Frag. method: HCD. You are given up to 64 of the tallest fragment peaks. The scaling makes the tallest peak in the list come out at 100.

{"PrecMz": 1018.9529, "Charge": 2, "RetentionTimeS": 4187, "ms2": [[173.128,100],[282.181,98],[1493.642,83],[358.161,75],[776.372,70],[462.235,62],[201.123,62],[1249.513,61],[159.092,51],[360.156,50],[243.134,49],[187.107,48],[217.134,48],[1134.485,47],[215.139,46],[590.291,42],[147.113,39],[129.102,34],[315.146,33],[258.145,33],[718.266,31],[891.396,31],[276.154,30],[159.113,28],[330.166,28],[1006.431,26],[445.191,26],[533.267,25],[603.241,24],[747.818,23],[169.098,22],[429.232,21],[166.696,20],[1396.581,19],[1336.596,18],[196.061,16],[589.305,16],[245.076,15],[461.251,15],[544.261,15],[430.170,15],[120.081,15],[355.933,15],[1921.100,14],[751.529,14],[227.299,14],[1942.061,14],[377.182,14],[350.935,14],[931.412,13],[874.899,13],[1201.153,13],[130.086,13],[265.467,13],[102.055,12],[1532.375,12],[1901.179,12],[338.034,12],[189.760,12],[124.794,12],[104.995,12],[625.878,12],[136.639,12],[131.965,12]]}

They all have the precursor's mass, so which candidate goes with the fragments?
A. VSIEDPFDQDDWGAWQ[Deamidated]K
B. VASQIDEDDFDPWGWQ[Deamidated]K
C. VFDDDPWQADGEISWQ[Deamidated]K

The answer is A. Matched b and y ion counts: 15 for A, 4 for B and 3 for C.

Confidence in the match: 0.99
Assigned peaks: Imm-E at 102.055, Imm-F at 120.081, y(1)-H2O at 129.102, y(1)-NH3 at 130.086, y(1) at 147.113, Imm-W at 159.092, a(2) at 159.113, b(2)-H2O at 169.098, internal SI-CO at 173.128, b(2) at 187.107, internal SI at 201.123, internal IE-CO at 215.139, internal IE at 243.134, internal ED at 245.076, y(2)-H2O at 258.145, y(2) at 276.154, b(3)-H2O at 282.181, internal WGA at 315.146, internal SIE at 330.166, internal IED at 358.161, internal DPF at 360.156, b(4) at 429.232, internal DWGA at 430.170, internal SIED at 445.191, y(3) at 462.235, y(4) at 533.267, b(5) at 544.261, y(5) at 590.291, internal PFDQD at 603.241, internal PFDQDD at 718.266, y(6) at 776.372, y(7) at 891.396, y(8) at 1006.431, y(9) at 1134.485, y(10) at 1249.513, y(11) at 1396.581, y(12) at 1493.642